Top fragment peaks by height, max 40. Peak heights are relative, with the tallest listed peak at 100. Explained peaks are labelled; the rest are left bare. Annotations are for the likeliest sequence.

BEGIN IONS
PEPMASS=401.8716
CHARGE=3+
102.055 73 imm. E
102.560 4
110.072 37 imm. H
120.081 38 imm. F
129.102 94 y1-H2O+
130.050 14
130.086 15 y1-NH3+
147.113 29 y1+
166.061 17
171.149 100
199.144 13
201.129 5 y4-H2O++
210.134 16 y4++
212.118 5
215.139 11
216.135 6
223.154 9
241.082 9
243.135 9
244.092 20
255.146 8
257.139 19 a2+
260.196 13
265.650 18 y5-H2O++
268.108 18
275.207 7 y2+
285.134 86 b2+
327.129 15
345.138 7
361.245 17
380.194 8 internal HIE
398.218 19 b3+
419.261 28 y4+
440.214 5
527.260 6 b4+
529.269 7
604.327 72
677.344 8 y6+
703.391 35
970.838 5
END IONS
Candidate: FHIEEEGSKK
Confidence in the match: 0.99
Molecular formula: C53H82N14O18; Calculated mass: 1202.5932 Da; Precursor mass error: -0.2 ppm; Explained intensity: 55%; Bond coverage: 6 of 9; Protein match: Phosphoglycerate kinase (DASC09_031200, A0AAV5QN90); Protein positions: 123-132; Residues the ladder does not order: F1-H2, G7-S8

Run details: Sample source (organism): Saccharomycopsis capsularis. Sample details: strain: CBS5638; material: cells; time: 3 days (vegetative growth); medium: YPD agar. The sample was digested using trypsin. The data come from Q Exactive. Fragment m/z values are singly charged equivalents where a charge could be assigned, and as recorded otherwise.